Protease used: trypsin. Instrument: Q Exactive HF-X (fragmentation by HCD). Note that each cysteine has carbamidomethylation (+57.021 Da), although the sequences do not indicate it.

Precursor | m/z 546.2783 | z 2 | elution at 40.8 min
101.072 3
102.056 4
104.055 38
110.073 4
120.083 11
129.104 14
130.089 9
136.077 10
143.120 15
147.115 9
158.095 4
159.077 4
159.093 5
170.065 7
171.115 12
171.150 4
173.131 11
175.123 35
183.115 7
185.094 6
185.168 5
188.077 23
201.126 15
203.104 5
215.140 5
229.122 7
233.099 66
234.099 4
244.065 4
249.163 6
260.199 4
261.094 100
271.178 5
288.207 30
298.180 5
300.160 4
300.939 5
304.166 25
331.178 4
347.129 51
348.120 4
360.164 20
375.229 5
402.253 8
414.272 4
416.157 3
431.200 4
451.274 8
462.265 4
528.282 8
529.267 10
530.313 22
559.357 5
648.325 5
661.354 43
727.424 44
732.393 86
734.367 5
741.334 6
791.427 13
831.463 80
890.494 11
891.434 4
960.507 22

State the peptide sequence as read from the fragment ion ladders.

Converting the precursor at m/z 546.2783 (2+) to neutral mass gives 1090.542 Da.

From the C-terminus, the y series, with water plus one proton (19.018) as its origin:
y1 175.123: +156.105 = R
y2 288.207: +113.084 = L/I
y3 402.253: +114.046 = N
y4 530.313: +128.060 = Q
y5 661.354: +131.041 = M
y6 732.393: +71.039 = A
y7 831.463: +99.070 = V
y8 960.507: +129.044 = E
What remains between the final y ion and the whole peptide (MH+)? 131.04 = M

b series, read from the N-terminus, beginning at a proton (1.007):
b2 261.094: +260.087 = a gap that fits E + M (order open)
b3 360.164: +99.070 = V
b4 431.200: +71.036 = A

Peptide: MEVAMQNIR | calculated mass: 1090.526 Da. Telling L from I takes more than these masses.

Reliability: very strong
Peak labels:
- y(1), 175.123
- y(2), 288.207
- y(3), 402.253
- y(4), 530.313
- y(5), 661.354
- y(5)++, 331.178
- y(6), 732.393
- y(7), 831.463
- y(8), 960.507
- b(2), 261.094
- b(3), 360.164
- b(4), 431.200
- y(1)-NH3, 158.095
- y(2)-NH3, 271.178
- a(2), 233.099
- int(VA-CO), 143.120
- int(VA), 171.115
- int(EV-CO), 201.126
- int(EV), 229.122
- int(EVA), 300.160
- Q immonium, 101.072
- E immonium, 102.056
- M immonium, 104.055
Looks chimeric with: TTVSELSLDK, charge 2, m/z 546.80; its peaks: y(1) 147.115, b(2) 203.104, y(3) 375.229, y(4) 462.265, y(7) 791.427, y(8) 890.494